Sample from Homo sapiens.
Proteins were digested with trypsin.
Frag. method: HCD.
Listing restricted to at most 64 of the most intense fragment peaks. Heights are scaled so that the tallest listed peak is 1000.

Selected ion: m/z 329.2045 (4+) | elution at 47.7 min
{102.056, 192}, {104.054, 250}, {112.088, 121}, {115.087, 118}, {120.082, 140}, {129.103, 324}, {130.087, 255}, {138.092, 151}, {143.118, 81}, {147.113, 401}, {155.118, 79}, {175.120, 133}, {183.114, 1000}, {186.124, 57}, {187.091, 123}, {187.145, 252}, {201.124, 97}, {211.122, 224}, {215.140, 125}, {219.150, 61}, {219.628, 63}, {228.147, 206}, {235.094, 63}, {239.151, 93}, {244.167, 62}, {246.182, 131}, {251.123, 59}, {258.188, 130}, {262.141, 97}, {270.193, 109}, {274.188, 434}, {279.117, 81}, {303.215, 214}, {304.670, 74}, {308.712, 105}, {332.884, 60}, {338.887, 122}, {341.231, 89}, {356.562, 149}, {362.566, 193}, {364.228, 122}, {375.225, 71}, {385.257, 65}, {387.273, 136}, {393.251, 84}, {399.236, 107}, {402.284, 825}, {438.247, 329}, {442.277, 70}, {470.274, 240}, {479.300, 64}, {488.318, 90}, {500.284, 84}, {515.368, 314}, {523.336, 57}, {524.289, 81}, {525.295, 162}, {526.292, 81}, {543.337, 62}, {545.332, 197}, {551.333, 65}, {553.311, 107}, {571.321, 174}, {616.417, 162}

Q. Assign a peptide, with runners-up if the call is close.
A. EVARLETLVRK [secure]

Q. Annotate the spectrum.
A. a1 = 102.056, Imm-R-NH3 = 112.088, y1-H2O = 129.103, y1-NH3 = 130.087, y1 = 147.113, a2 = 201.124, b4-H2O²⁺ = 219.628, y4²⁺ = 258.188, y2 = 303.215, y5²⁺ = 308.712, y8³⁺ = 338.887, int. ARL = 341.231, y9³⁺ = 362.566, y6-H2O²⁺ = 364.228, y3-NH3 = 385.257, int. RLE = 399.236, y3 = 402.284, b4-H2O = 438.247, int. ARLE = 470.274, int. RLET = 500.284, y4 = 515.368, b5-H2O = 551.333, y5 = 616.417

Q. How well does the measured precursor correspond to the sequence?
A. Using the theoretical m/z of 329.2029, one obtains an error of +4.7 ppm.